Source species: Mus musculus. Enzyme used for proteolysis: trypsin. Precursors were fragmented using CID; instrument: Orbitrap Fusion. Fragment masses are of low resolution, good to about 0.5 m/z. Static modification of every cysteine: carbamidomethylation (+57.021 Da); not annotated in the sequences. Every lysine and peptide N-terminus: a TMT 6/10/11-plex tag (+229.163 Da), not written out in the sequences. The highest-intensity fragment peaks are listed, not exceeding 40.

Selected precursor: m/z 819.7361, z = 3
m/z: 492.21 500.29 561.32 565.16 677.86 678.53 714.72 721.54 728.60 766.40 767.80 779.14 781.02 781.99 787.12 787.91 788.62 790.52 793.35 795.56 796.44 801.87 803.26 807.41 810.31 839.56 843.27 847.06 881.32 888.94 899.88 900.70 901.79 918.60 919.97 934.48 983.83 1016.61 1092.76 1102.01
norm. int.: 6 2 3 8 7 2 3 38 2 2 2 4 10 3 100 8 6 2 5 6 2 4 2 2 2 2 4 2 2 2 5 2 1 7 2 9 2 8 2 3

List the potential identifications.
{"FDS(ph)LEDSPEEREPLQK": "almost certain"}

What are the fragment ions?
492.21	b2
561.32	b3-H3PO4
565.16	y7^2
677.86	y9^2
714.72	y4
721.54	y10^2
779.14	y11^2
787.12	parent-H3PO4^3
918.60	b6-H3PO4
934.48	y14-H3PO4^2
1016.61	b6

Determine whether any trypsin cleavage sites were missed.
1, namely after R11.

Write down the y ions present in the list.
y4, y7, y9, y10 and y11.